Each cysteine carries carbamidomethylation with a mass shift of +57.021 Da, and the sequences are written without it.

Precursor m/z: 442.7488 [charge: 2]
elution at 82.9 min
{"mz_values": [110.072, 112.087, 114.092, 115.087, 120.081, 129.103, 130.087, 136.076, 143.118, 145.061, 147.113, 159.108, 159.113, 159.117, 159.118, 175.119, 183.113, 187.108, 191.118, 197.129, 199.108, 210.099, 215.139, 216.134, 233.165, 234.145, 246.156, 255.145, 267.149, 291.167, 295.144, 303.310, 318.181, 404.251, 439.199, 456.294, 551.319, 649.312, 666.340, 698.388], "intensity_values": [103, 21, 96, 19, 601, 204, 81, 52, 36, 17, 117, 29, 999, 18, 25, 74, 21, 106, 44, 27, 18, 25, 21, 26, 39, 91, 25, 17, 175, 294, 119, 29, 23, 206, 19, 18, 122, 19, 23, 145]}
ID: SVFFIGSK
Estimated probability: 99%
PTMs: none
Chemical formula: C43H65N9O11
Calculated mass: 883.4804 Da
Precursor error: +3.0 ppm
Bonds covered: 6 of 7
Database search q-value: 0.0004
Measured neutral mass: 883.483 Da
Ion assignments: 147.113 y1; 234.145 y2; 291.167 y3; 404.251 y4; 551.319 y5; 698.388 y6; 187.108 b2; 129.103 y1-H2O; 130.087 y1-NH3; 216.134 y2-H2O; 159.113 a2; 145.061 internal-GS; 267.149 internal-FF-CO; 295.144 internal-FF; 318.181 internal-FIG; 120.081 immonium F

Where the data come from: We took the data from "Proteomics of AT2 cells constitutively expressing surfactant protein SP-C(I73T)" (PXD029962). Organism: Mus musculus. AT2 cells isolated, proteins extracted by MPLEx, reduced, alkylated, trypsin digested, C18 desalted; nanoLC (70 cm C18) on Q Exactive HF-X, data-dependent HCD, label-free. Sample conditions: strain: C57BL/6J; material: isolated lung alveolar type 2 cells; genotype: wild type (WT/CreERT). Protease used: trypsin. Precursor fragmentation: HCD.